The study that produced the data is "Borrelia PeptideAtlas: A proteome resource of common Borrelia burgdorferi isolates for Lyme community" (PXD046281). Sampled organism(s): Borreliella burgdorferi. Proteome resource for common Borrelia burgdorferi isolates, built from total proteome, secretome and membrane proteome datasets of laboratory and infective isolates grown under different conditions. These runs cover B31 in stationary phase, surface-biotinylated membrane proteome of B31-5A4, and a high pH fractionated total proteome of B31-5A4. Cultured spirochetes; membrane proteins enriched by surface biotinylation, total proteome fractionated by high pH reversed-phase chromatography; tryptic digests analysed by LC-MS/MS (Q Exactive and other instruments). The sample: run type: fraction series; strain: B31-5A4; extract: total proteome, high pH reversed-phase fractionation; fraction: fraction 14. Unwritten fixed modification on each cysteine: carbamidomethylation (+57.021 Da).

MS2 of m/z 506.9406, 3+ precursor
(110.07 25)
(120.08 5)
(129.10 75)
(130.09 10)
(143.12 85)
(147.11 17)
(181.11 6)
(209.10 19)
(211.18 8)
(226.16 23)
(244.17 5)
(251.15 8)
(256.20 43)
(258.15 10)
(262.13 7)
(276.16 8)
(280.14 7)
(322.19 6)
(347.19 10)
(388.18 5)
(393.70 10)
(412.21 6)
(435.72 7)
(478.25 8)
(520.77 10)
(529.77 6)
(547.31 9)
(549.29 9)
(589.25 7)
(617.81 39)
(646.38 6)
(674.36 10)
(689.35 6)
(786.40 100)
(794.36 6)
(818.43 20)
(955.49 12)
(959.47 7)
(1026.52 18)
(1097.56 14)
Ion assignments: nothing assigned
Call: not identified
Precursor neutral mass: 1517.800 Da